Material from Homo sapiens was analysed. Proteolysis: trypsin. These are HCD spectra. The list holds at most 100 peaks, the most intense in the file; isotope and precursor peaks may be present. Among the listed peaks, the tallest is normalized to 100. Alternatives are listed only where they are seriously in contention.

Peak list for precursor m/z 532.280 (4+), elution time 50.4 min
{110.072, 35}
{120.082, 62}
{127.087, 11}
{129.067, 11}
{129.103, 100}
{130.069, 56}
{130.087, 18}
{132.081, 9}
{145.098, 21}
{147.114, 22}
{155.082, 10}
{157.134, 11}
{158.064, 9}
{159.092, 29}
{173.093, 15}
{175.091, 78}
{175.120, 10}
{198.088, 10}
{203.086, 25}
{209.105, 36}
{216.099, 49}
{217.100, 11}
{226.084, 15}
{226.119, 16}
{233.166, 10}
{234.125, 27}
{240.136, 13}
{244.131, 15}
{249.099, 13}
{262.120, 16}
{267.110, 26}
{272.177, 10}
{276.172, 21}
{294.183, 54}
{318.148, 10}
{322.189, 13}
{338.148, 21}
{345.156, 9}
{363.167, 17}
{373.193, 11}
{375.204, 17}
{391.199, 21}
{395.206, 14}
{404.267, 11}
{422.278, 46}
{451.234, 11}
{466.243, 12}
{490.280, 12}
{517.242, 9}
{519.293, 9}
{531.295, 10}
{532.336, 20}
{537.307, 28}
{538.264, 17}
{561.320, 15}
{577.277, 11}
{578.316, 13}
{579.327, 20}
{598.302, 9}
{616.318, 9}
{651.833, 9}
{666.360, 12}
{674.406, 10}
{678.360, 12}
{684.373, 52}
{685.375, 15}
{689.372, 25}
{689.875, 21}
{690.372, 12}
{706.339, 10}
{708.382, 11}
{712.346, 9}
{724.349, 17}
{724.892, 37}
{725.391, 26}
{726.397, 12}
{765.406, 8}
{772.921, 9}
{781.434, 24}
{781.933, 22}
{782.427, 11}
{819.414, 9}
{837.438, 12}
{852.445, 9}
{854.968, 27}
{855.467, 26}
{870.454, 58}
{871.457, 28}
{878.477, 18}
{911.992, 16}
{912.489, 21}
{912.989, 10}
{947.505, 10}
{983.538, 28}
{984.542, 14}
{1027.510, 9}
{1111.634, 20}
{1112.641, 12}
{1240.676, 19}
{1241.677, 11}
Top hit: MATNFLAHEKIWFDKFK [99%]
Modifications: none; Calculated mass: 2125.0819 Da; Share of listed intensity explained: 75%; Observed mass: 2125.091 Da; Order not fixed by the main ion series: M1-A2
Fragment matches: 147.114: y1; 294.183: y2; 422.278: y3; 537.307: y4; 684.373: y5; 870.454: y6; 983.538: y7; 1111.634: y8; 1240.676: y9; 689.372: y10 2+; 724.892: y11 2+; 781.434: y12 2+; 854.968: y13 2+; 911.992: y14 2+; 203.086: b2; 129.103: y1-H2O; 130.087: y1-NH3; 276.172: y2-H2O; 404.267: y3-H2O; 519.293: y4-H2O; 666.360: y5-H2O; 852.445: y6-H2O; 772.921: y12-NH3 2+; 175.091: a2; 145.098: AT-CO internal; 155.082: AT-H2O internal; 173.093: AT internal; 198.088: TN-H2O internal; 209.105: AH internal; 216.099: TN internal; 234.125: NF-CO internal; 244.131: DK internal; 249.099: HE-H2O internal; 262.120: NF internal; 267.110: HE internal; 322.189: LAH internal; 338.148: AHE internal; 345.156: TNF-H2O internal; 363.167: TNF internal; 375.204: NFL internal; 391.199: FDK internal; 395.206: HEK internal; 451.234: LAHE internal; 466.243: AHEK internal; 577.277: WFDK internal; 110.072: immonium H; 120.082: immonium F; 159.092: immonium W; 217.100: TN internal isotope; 685.375: y5 isotope; 689.875: y10 2+ isotope; 690.372: y10 2+ 2nd isotope; 725.391: y11 2+ isotope; 781.933: y12 2+ isotope; 855.467: y13 2+ isotope; 871.457: y6 isotope; 912.489: y14 2+ isotope; 912.989: y14 2+ 2nd isotope; 984.542: y7 isotope; 1112.641: y8 isotope; 1241.677: y9 isotope